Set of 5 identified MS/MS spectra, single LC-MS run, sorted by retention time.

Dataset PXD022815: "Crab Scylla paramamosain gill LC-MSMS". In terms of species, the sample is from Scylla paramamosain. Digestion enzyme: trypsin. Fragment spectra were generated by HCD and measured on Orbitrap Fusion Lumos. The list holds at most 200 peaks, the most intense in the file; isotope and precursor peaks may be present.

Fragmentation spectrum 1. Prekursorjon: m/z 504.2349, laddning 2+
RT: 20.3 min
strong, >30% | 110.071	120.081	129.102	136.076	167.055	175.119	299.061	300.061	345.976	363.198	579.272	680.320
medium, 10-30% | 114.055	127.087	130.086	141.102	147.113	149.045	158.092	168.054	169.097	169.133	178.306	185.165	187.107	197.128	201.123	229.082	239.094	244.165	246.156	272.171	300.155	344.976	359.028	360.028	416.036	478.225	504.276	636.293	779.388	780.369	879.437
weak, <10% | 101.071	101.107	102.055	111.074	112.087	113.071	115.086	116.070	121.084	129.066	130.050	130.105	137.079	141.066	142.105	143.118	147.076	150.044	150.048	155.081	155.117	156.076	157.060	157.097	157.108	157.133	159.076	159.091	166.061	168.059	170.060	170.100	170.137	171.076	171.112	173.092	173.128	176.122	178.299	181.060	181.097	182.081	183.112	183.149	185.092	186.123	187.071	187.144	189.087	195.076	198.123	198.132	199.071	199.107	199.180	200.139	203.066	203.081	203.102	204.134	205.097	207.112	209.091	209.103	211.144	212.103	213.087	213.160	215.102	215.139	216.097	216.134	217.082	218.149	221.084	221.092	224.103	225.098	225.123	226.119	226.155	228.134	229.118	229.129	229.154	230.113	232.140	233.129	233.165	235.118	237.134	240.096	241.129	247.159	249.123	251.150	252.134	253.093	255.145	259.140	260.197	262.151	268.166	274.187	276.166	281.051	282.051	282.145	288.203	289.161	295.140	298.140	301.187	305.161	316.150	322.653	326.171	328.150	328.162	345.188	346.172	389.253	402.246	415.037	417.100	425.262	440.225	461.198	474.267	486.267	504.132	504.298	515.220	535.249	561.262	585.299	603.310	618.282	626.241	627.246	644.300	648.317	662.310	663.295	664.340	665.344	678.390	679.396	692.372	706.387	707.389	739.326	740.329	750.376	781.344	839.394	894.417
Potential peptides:
1. [+42.0106]-ADVTTDSTR	0.99
Formula: C39H66N12O19 | Calculated mass: 1006.4567 Da | From protein: Sorting nexin-3 (O3P69_007329, A0AAW0V2V6) | Species: Scylla paramamosain | Stretches of unproven order: none
Ion assignments: y1 at 175.119 | y2 at 276.166 | y3 at 363.198 | y4 at 478.225 | y5 at 579.272 | y6 at 680.320 | y7 at 779.388 | y8 at 894.417 | b1 at 114.055 | b2 at 229.082 | b3 at 328.150 | y1-H2O at 157.108 | y1-NH3 at 158.092 | y2-NH3 at 259.140 | y3-H2O at 345.188 | y3-NH3 at 346.172 | y4-NH3 at 461.198 | y5-H2O at 561.262 | y6-H2O at 662.310 | y6-NH3 at 663.295 | a3 at 300.155 | DVT-H2O internal at 298.140 | DVT internal at 316.150 | imm(R-NH3) at 112.087 | y1 isotope at 176.122

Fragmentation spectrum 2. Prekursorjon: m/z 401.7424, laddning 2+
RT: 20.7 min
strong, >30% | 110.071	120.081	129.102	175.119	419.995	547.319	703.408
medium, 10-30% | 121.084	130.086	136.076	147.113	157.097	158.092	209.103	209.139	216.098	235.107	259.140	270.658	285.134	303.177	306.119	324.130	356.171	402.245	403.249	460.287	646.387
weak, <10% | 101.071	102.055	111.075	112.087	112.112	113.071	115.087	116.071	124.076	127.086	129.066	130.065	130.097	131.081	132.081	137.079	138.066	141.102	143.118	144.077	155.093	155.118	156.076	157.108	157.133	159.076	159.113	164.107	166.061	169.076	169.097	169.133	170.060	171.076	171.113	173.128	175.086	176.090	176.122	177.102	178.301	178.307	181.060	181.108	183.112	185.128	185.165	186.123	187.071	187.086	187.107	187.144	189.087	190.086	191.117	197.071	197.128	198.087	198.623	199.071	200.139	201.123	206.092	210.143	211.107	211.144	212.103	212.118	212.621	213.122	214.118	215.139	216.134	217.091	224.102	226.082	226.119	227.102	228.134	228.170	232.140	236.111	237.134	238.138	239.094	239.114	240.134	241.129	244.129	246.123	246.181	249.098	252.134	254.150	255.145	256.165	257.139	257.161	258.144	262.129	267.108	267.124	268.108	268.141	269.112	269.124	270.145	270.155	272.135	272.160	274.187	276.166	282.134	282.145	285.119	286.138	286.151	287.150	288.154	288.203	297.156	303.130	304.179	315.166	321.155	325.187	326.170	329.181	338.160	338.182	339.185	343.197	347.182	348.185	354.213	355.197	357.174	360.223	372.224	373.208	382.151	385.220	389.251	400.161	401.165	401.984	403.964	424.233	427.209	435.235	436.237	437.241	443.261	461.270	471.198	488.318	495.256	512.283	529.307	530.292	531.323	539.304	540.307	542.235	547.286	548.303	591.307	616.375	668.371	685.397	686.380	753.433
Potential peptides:
1. VGVSALTR	0.99
Formula: C34H63N11O11 | Calculated mass: 801.4709 Da | From protein: carbonyl reductase (NADPH) (O3P69_012113, A0AAW0TEV2) | Species: Scylla paramamosain | Stretches of unproven order: none
Ion assignments: y1 at 175.119 | y2 at 276.166 | y3 at 389.251 | y4 at 460.287 | y5 at 547.319 | y6 at 646.387 | y7 at 703.408 | b2 at 157.097 | b3 at 256.165 | b4 at 343.197 | y1-H2O at 157.108 | y1-NH3 at 158.092 | y2-NH3 at 259.140 | y3-NH3 at 372.224 | y4-NH3 at 443.261 | y5-H2O at 529.307 | y5-NH3 at 530.292 | y7-H2O at 685.397 | y7-NH3 at 686.380 | b4-H2O at 325.187 | a2 at 129.102 | a3 at 228.170 | GVS-H2O internal at 226.119 | VSA-H2O internal at 240.134 | GVS internal at 244.129 | SAL-H2O internal at 254.150 | VSA internal at 258.144 | SAL internal at 272.160 | GVSA internal at 315.166 | SALT internal at 373.208 | imm(R-NH3) at 112.087 | y1 isotope at 176.122

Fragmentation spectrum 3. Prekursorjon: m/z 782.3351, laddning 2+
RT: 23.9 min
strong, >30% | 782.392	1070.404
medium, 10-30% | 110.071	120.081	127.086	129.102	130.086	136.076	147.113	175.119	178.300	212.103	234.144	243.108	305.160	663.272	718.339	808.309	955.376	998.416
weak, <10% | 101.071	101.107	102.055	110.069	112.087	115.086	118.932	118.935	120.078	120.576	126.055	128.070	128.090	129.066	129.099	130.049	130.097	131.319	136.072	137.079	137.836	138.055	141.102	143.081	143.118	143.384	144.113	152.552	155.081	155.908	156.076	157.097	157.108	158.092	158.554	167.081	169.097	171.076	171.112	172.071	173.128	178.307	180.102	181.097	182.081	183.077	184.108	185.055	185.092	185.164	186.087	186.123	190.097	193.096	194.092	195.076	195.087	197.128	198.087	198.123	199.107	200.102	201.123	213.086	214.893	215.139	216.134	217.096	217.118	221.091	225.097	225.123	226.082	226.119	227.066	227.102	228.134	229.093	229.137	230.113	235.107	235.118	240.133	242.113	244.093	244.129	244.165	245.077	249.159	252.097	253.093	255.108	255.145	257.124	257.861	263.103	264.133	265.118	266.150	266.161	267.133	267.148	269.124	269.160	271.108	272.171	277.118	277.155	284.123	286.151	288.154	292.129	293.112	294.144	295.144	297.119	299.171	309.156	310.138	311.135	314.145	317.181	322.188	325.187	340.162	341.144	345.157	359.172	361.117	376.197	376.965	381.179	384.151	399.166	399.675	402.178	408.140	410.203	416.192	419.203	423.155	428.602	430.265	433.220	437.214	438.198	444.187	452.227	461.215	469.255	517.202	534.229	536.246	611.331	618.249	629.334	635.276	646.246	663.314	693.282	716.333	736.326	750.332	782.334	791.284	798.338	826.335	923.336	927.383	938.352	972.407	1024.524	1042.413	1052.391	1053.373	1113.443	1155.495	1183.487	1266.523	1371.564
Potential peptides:
1. FDRDEYEDLM[+15.9949]SK	0.99
Formula: C66H98N16O26S | Calculated mass: 1562.6559 Da | From protein: Ribosomal protein L10 (D2DSZ1) | Species: Scylla paramamosain | Stretches of unproven order: F1-D2
Ion assignments: y1 at 147.113 | y2 at 234.144 | y3 at 381.179 | b2 at 263.103 | b3 at 419.203 | b4 at 534.229 | b5 at 663.272 | b6 at 826.335 | b7 at 955.376 | b8 at 1070.404 | b9 at 1183.487 | y1-H2O at 129.102 | y1-NH3 at 130.086 | y2-H2O at 216.134 | y2-NH3 at 217.118 | y3-CH4SO at 317.181 | y4-CH4SO at 430.265 | b3-NH3 at 402.178 | b4-NH3 at 517.202 | b5-NH3 at 646.246 | b7-NH3 at 938.352 | b8-H2O at 1052.391 | b8-NH3 at 1053.373 | b10-CH4SO at 1266.523 | a2 at 235.107 | a5 at 635.276 | a6 at 798.338 | a7 at 927.383 | a8 at 1042.413 | a9 at 1155.495 | parent-CH4SO++ at 750.332 | parent++ at 782.334 | DEY internal at 408.140 | imm(K) at 101.107 | imm(E) at 102.055 | imm(R-NH3) at 112.087 | imm(F) at 120.081 | imm(Y) at 136.076 | imm(Y) isotope at 137.079

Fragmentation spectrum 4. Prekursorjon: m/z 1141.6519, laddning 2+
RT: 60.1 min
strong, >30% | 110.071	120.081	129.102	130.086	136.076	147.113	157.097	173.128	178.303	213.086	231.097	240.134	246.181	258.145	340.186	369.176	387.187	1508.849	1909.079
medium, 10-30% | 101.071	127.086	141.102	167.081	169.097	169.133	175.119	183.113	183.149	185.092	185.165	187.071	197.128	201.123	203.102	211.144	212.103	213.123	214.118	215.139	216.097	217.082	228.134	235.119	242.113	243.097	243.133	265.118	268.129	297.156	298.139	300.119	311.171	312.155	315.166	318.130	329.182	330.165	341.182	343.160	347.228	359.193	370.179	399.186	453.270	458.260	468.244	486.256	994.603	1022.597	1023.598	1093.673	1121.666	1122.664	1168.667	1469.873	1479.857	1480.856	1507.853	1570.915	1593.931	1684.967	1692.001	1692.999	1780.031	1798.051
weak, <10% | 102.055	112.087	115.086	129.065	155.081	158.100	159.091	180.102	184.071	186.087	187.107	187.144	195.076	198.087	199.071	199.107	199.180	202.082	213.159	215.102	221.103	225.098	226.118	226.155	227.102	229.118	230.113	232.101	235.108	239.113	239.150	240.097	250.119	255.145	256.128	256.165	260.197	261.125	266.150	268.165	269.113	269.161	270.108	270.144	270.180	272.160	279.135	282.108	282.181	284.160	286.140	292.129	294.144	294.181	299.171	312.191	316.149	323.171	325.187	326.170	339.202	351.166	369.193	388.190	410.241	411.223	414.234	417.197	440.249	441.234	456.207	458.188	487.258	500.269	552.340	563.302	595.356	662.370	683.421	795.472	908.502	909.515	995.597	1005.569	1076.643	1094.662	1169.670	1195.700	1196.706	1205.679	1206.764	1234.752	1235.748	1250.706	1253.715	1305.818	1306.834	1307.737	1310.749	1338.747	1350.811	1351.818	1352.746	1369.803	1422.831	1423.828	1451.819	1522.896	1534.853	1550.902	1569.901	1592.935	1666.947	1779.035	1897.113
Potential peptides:
1. GVTEVLNTVVRPIEIVSETVK	0.99
Formula: C101H176N26O33 | Calculated mass: 2281.2893 Da | From protein: Proteasome subunit beta (O3P69_013963, A0AAW0STV1) | Species: Scylla paramamosain | Stretches of unproven order: G1-V2, L6-V9, V10-R11, P12-E14, S17-E18
Ion assignments: y1 at 147.113 | y2 at 246.181 | y3 at 347.228 | y5 at 563.302 | y6 at 662.370 | y12 at 1369.803 | b2 at 157.097 | b3 at 258.145 | b4 at 387.187 | b5 at 486.256 | b11 at 1168.667 | b14 at 1507.853 | y1-NH3 at 130.086 | y4-H2O at 458.260 | y11-NH3 at 1253.715 | y15-NH3 at 1666.947 | y16-H2O at 1779.035 | y16-NH3 at 1780.031 | b3-H2O at 240.134 | b4-H2O at 369.176 | b5-H2O at 468.244 | a2 at 129.102 | a4 at 359.193 | a14 at 1479.857 | NTV-H2O internal at 297.156 | VSE-H2O internal at 298.139 | SET-H2O internal at 300.119 | LNT-H2O internal at 311.171 | VTE-H2O internal at 312.155 | NTV internal at 315.166 | VSE internal at 316.149 | SET internal at 318.130 | LNT internal at 329.182 | VTE internal at 330.165 | PIE internal at 340.186 | NTVV internal at 414.234 | VSET internal at 417.197 | PIEI internal at 453.270 | PIEIV internal at 552.340 | imm(E) at 102.055 | imm(R-NH3) at 112.087 | b2 isotope at 158.100 | b4-H2O isotope at 370.179 | b4 isotope at 388.190 | b5 isotope at 487.258 | b11 isotope at 1169.670 | a14 isotope at 1480.856

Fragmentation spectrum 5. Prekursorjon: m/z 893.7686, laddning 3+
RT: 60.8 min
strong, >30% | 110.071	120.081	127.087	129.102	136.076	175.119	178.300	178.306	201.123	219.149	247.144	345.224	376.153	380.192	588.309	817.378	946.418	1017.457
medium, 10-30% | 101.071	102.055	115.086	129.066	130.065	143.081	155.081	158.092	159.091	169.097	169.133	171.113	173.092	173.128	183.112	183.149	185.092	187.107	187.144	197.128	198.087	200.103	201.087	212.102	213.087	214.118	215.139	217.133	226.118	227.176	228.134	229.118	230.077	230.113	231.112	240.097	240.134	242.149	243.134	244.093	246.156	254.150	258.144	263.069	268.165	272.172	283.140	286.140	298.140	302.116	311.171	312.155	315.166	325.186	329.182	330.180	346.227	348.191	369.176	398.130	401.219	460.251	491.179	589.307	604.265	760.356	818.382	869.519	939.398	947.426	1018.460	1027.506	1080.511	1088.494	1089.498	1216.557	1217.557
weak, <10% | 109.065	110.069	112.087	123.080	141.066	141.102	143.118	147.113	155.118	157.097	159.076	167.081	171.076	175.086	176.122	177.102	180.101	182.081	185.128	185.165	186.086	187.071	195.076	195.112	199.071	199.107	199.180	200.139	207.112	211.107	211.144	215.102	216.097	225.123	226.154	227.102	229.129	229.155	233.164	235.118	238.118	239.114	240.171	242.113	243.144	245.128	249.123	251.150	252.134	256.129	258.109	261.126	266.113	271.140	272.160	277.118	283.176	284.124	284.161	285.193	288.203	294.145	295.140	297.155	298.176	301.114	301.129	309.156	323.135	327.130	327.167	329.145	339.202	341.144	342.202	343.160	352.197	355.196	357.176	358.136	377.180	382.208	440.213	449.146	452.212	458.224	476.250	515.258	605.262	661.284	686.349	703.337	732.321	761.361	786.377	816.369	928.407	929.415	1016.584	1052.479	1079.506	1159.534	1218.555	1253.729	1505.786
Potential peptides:
1. VFTAGIDLM[+15.9949]DLASIGAAAEGGDGADVAR	0.99
Formula: C113H183N31O42S | Calculated mass: 2678.2858 Da | From protein: Delta(3,5)-Delta(2,4)-dienoyl-CoA isomerase, mitochondrial (O3P69_019422, A0AAW0SZT9) | Species: Scylla paramamosain | Stretches of unproven order: V1-F2, A4-G5, I6-D10, L11-I14, G23-A24
Ion assignments: y1 at 175.119 | y2 at 246.156 | y3 at 345.224 | y4 at 460.251 | y6 at 588.309 | y7 at 703.337 | y8 at 760.356 | y9 at 817.378 | y10 at 946.418 | y11 at 1017.457 | y12 at 1088.494 | y13 at 1159.534 | y14 at 1216.557 | b2 at 247.144 | b3 at 348.191 | b5 at 476.250 | b10 at 1079.506 | y1-NH3 at 158.092 | y10-H2O at 928.407 | b3-H2O at 330.180 | b4-H2O at 401.219 | b7-H2O at 686.349 | a2 at 219.149 | GAA internal at 200.103 | TAG-H2O internal at 212.102 | AAA internal at 214.118 | GGD internal at 230.077 | TAG internal at 230.113 | AEG-H2O internal at 240.097 | SIG-H2O internal at 240.134 | AGI internal at 242.149 | EGG internal at 244.093 | LAS-H2O internal at 254.150 | AEG internal at 258.109 | SIG internal at 258.144 | GAAA internal at 271.140 | LAS internal at 272.160 | GID internal at 286.140 | GDGA internal at 301.114 | AAEG internal at 329.145 | ASIG internal at 329.182 | IDL internal at 342.202 | AAAE internal at 343.160 | AGID internal at 357.176 | DLM[+15.9949] internal at 376.153 | FTAG internal at 377.180 | DLM[+15.9949]D internal at 491.179 | imm(E) at 102.055 | imm(R-NH3) at 112.087 | imm(F) at 120.081 | y1 isotope at 176.122 | y3 isotope at 346.227 | y8 isotope at 761.361 | y9 isotope at 818.382 | y10-H2O isotope at 929.415 | y10 isotope at 947.426 | y11 isotope at 1018.460 | y12 isotope at 1089.498 | y14 isotope at 1217.557 | y14 2nd isotope at 1218.555